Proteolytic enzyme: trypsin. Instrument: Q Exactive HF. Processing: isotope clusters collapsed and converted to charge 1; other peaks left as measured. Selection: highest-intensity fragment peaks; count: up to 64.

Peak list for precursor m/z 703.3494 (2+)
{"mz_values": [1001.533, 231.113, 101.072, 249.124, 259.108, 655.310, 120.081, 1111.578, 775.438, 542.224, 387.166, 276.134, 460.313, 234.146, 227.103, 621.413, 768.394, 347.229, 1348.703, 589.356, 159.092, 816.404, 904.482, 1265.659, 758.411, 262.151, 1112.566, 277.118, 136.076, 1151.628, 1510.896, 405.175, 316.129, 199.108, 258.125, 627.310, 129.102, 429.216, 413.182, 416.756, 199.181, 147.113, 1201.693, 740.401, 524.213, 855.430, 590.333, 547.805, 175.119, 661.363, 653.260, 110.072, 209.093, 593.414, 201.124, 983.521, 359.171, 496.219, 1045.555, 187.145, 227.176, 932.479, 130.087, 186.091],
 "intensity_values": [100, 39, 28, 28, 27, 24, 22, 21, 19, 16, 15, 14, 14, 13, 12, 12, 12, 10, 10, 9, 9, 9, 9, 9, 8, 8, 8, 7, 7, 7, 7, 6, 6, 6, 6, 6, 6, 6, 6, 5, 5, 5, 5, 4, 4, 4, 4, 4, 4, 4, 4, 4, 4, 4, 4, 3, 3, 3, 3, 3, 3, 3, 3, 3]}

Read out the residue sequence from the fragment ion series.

The precursor is at m/z 703.3494, its charge is 2+, and its neutral mass is 1404.684 Da.

Series: y; read from: C-terminus; start: water plus a proton (19.018):
y1 147.113: +128.095 = K
y2 234.146: +87.033 = S
y3 347.229: +113.083 = L/I
y4 460.313: +113.084 = L/I
y5 589.356: +129.043 = E
y6 775.438: +186.082 = W
y7 904.482: +129.044 = E
y8 1001.533: +97.051 = P
Step from the final y ion to the whole peptide (MH+): 404.16 = a gap (residues unknown)

b series (read from the N-terminus; start 1.007, a proton):
b2 277.118: +276.111 = a gap that may be E + F (this step gives no order)
b3 405.175: +128.057 = Q

What the steps support is (276.111 Da)QPEWELLSK; they leave the rest open. Each L may be isoleucine.

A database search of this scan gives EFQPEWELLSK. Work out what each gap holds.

EF weighs 276.111, for the gap of 276.111.
The peptide's calculated mass is 1404.693 Da.

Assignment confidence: 90%
Fragment assignments:
101.072 immonium Q
120.081 immonium F
129.102 y1-H2O
130.087 y1-NH3
147.113 y1
159.092 immonium W
199.108 int(PE-CO)
199.181 int(LL-CO)
201.124 int(LS)
209.093 int(PE-H2O)
227.103 int(PE)
227.176 int(LL)
234.146 y2
249.124 a2
259.108 b2-H2O
276.134 int(FQ)
277.118 b2
316.129 int(EW)
347.229 y3
387.166 b3-H2O
405.175 b3
413.182 int(PEW)
429.216 int(WEL)
460.313 y4
542.224 int(PEWE)
589.356 y5
655.310 int(PEWEL)
758.411 y6-NH3
768.394 int(PEWELL)
775.438 y6
904.482 y7
983.521 y8-H2O
1001.533 y8
1111.578 y9-H2O
1112.566 y9-NH3